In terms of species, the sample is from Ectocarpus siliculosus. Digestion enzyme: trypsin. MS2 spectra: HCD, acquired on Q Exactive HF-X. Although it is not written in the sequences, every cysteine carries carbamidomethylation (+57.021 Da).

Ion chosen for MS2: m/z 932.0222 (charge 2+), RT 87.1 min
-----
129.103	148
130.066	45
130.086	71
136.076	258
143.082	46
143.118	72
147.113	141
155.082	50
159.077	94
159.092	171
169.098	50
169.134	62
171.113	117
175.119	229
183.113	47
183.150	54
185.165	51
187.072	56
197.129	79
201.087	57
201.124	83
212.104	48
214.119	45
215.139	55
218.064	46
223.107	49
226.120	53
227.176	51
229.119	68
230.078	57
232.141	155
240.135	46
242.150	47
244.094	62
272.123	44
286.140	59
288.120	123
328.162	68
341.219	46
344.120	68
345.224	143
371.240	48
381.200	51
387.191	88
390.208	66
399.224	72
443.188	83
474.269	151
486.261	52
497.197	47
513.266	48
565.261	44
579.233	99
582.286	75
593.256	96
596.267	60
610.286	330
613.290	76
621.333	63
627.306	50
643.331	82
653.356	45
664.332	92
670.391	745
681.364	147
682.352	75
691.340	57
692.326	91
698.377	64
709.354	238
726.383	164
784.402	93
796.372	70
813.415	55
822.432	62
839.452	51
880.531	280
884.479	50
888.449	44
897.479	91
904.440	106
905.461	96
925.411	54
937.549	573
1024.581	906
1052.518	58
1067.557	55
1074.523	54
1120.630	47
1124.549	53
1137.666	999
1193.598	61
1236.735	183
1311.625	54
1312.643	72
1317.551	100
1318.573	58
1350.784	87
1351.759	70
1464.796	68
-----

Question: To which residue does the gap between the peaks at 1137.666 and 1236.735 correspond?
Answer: The spacing of 99.069 matches valine (V), whose residue mass is 99.068.

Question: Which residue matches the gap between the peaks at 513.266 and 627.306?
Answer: Observed difference: 114.040. Matching residue: asparagine (N). Residue mass: 114.043.

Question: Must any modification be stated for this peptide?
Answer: No, nothing to report.

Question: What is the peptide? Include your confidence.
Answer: LGLDNNVLSGPIPVELGR (prob. 0.99)

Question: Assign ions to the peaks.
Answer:
- 1137.666: y11
- 1024.581: y10
- 670.391: y6
- 937.549: y9
- 610.286: b6-NH3
- 880.531: y8
- 709.354: b7-NH3
- 175.119: y1
- 1236.735: y12
- 726.383: b7
- 232.141: y2
- 474.269: y4
- 345.224: y3
- 171.113: b2
- 1350.784: y13
- 201.124: int. LS
- 443.188: int. DNNV
- 197.129: int. PV
- 143.118: a2
- 399.224: b4
- 229.119: int. LD
- 344.120: int. DNN
- 328.162: int. NNV
- 822.432: b8-NH3
- 169.134: int. PV-CO
- 286.140: int. GLD
- 230.078: int. DN
- 627.306: b6
- 155.082: int. GP
- 513.266: b5
- 183.113: int. LS-H2O
- 1120.630: y11-NH3
- 214.119: int. NV
- 653.356: y6-NH3

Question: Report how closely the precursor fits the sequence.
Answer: Calculated m/z 932.0204 implies an error of +2.0 ppm.

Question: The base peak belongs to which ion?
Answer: Assignment for m/z 1137.666: y11, i.e. the last 11 residues (LSGPIPVELGR), charge 1+.

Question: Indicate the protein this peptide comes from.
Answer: LRR-GTPase of the ROCO family (Esi_0138_0012, D7FJV1), residues 74 to 91.